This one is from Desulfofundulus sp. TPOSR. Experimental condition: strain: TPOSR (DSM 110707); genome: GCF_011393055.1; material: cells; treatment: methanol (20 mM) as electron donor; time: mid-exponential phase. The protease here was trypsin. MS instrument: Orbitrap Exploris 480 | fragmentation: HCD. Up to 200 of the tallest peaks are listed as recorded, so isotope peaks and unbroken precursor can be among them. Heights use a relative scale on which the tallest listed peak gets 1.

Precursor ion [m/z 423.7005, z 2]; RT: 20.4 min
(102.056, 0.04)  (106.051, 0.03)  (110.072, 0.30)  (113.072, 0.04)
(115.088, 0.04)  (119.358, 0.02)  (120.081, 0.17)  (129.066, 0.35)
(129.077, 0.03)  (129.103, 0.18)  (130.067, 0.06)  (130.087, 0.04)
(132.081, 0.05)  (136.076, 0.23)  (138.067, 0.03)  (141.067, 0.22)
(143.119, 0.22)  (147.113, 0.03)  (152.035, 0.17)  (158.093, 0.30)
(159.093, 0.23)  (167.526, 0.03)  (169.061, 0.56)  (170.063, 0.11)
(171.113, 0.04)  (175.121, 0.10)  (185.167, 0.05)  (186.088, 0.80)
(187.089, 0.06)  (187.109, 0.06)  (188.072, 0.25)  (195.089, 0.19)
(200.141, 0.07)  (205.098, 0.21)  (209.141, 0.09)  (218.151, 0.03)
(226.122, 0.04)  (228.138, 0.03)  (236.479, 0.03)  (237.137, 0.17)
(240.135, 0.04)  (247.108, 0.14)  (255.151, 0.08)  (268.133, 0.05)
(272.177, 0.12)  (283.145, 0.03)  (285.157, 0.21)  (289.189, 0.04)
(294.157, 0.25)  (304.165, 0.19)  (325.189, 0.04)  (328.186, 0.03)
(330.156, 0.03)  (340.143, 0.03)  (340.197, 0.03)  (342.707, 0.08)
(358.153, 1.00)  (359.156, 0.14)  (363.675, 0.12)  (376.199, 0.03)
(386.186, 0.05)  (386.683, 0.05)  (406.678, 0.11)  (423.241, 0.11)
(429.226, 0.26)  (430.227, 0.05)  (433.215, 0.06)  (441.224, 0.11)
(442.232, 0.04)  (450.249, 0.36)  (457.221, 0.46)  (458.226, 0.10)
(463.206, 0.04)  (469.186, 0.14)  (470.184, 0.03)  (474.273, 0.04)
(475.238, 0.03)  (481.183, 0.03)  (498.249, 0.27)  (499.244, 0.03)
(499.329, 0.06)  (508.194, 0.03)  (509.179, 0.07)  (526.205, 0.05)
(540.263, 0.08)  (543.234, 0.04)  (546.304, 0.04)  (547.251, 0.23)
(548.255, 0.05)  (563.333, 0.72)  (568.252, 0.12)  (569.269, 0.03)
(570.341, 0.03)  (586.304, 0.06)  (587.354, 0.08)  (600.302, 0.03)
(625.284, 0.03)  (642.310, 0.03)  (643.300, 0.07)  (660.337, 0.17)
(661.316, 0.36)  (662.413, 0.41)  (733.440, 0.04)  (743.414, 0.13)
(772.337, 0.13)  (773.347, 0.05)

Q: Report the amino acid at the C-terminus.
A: W, that is, tryptophan.

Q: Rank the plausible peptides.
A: GQYGHVW 98%

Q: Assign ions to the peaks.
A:
* 110.072 = immonium H
* 136.076 = immonium Y
* 158.093 = a2
* 159.093 = immonium W
* 169.061 = b2-17
* 170.063 = b2-17 M+1
* 186.088 = b2
* 187.089 = y1-18
* 205.098 = y1
* 294.157 = int. GHV
* 304.165 = y2
* 358.153 = int. YGH
* 359.156 = int. YGH M+1
* 386.683 = y6-17^2
* 441.224 = y3
* 457.221 = int. YGHV
* 458.226 = int. YGHV M+1
* 498.249 = y4
* 526.205 = b5-17
* 543.234 = b5
* 625.284 = b6-17
* 642.310 = b6
* 661.316 = y5
* 772.337 = y6-17
* 773.347 = y6-17 M+1